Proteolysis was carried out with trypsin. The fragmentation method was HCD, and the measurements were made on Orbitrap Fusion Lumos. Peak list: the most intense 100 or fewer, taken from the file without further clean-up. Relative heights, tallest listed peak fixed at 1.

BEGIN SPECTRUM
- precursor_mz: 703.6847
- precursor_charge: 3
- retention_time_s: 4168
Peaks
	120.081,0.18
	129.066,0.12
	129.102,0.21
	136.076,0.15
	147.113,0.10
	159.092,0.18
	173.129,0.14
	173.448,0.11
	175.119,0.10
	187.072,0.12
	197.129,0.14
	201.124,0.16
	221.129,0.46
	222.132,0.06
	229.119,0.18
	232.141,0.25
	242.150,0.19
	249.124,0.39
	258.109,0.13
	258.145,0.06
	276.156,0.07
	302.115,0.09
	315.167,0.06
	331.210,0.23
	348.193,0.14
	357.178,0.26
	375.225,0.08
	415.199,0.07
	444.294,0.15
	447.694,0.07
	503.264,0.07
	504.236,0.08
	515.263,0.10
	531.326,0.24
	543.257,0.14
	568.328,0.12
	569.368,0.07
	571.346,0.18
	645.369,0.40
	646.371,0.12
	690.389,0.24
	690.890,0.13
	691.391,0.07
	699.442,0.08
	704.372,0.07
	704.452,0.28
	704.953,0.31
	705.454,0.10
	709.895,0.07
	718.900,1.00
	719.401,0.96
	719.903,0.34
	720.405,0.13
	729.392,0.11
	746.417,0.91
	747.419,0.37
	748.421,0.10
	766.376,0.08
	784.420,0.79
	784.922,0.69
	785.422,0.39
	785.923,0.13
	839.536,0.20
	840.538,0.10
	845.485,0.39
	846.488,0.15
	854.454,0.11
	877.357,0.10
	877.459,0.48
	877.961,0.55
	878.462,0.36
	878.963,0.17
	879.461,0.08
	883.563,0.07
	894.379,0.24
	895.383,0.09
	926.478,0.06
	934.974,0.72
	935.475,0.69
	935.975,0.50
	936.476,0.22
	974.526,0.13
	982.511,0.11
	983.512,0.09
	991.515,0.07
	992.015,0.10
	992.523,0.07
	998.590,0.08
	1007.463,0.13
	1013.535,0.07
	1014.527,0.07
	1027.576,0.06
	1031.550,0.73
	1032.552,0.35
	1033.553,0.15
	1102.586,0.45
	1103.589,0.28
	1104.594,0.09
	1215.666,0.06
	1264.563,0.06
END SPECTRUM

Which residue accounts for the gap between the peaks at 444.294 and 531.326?
Measured gap 87.032 versus residue mass 87.032: a match to serine (S).

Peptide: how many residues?
Peptide length = 20 residues.

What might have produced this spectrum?
TFVSNGC(cam)QIAGEVTNSIVGR
Confidence: almost certain, 99%
Not ruled out: none

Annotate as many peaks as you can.
imm(F): 120.08
int(VT-CO): 173.13
y1: 175.12
int(GE): 187.07
int(VT): 201.12
a2: 221.13
a2 13C: 222.13
int(EV): 229.12
y2: 232.14
b2: 249.12
int(AGE): 258.11
int(VTN): 315.17
y3: 331.21
b3: 348.19
y4: 444.29
y5: 531.33
y6: 645.37
y6 13C: 646.37
y7-NH3: 729.39
y7: 746.42
y7 13C: 747.42
y7 13C2: 748.42
y8: 845.49
y8 13C: 846.49
b8-NH3: 877.36
b8: 894.38
b8 13C: 895.38
y9: 974.53
b9: 1007.46
y10-H2O: 1013.54
y10-NH3: 1014.53
y10: 1031.55
y10 13C: 1032.55
y10 13C2: 1033.55
y11: 1102.59
y11 13C: 1103.59
y11 13C2: 1104.59
y12: 1215.67
b12: 1264.56
Likely also present: GALDWMGPFHDAIKPVVEK (3+, m/z 704.03): b2 129.07, y1 147.11, b3 242.15, y2 276.16, b4 357.18, y3 375.23, b5 543.26, y5 571.35, y6 699.44, y8 883.56, y9 998.59